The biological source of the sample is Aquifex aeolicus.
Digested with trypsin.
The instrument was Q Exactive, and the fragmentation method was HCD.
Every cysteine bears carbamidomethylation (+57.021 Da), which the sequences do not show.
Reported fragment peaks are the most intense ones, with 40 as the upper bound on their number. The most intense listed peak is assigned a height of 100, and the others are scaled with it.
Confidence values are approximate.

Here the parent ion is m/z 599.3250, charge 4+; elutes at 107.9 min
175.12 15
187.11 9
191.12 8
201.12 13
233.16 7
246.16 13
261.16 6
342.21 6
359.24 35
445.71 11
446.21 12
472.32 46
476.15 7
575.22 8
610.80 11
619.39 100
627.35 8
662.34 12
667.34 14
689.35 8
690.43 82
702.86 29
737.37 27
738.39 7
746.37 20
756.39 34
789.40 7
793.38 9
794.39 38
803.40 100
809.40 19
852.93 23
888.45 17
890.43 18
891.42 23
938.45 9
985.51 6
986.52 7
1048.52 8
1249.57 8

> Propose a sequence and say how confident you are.
VEKPKEEAHGDLASNVAFLLAR (confidence 99%)

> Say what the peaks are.
y1+: 175.12
y2+: 246.16
y3+: 359.24
y4+: 472.32
y5+: 619.39
y6+: 690.43
b11++: 610.80
b12++: 667.34
b13++: 702.86
b14++: 746.37
b15++: 803.40
b16++: 852.93
b17++: 888.45
y3-NH3+: 342.21
b14-H2O++: 737.37
b15-H2O++: 794.39
a2+: 201.12
int. FL-CO: 233.16
int. FL: 261.16

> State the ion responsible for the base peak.
The annotation at m/z 619.39 is y5+, which stands for the last 5 residues (FLLAR), charge 1+.